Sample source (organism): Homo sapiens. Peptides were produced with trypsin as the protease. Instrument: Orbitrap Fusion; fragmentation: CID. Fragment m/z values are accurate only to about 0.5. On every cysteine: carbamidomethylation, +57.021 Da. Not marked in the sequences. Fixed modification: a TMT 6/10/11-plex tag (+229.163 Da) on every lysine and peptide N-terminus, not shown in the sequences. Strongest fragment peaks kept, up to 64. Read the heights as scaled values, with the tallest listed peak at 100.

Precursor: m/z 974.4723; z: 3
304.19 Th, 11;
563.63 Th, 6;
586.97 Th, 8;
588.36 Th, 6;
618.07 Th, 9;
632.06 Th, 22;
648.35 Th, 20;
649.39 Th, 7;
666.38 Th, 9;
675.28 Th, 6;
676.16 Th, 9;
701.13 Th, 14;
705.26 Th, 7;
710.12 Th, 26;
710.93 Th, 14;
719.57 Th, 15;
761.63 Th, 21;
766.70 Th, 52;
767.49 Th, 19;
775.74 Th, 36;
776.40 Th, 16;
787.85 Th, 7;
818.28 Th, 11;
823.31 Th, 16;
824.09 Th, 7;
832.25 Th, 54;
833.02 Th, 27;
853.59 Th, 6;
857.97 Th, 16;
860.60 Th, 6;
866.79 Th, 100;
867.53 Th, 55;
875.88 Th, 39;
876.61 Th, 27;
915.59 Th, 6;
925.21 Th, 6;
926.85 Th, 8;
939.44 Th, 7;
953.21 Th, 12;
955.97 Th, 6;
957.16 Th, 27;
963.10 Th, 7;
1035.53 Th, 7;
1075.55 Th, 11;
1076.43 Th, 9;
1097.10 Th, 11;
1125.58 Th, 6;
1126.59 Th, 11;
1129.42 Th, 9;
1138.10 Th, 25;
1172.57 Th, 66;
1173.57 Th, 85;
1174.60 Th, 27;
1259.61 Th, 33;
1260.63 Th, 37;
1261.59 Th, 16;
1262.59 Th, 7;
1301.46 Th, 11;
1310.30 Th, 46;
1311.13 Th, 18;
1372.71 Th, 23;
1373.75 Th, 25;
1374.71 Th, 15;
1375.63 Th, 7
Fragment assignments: 304.19 -> y(2) +ER | 648.35 -> y(6) | 1075.55 -> y(11) | 1172.57 -> y(12) +P | 586.97 -> y(12)²⁺ | 1259.61 -> y(13) +S | 1372.71 -> y(14) +L | 588.36 -> b(3) +NML | 853.59 -> b(5) +HQ | 1125.58 -> b(8) +SNA | 563.63 -> b(8)²⁺ | 632.06 -> b(9)²⁺ +H | 675.28 -> b(10)²⁺ +S | 775.74 -> b(12)²⁺ +SI | 832.25 -> b(13)²⁺ +L | 875.88 -> b(14)²⁺ +S | 1173.57 -> b(21)²⁺ | 866.79 -> b(14)-H2O²⁺ | 649.39 -> y(6) 13C | 1076.43 -> y(11) 13C
Candidates, best first:
1) NMLHQSNAHSSILSPGPASDASADER - 99%
Chemical formula: C117[13C]4H194N37[15N]O44S; Calculated mass: 2920.3936 Da; Mass error: +0.5 ppm; Backbone bonds with an ion: 12 of 25; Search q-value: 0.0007; Source protein: Amphoterin-induced protein 2 (AMIGO2, Q86SJ2); Location: 433-458; Organism: Homo sapiens; Precursor neutral mass: 2920.395 Da; Stretches of unproven order: N1-L3, H4-Q5, S6-A8, S11-I12, G16-D20, S22-D24, E25-R26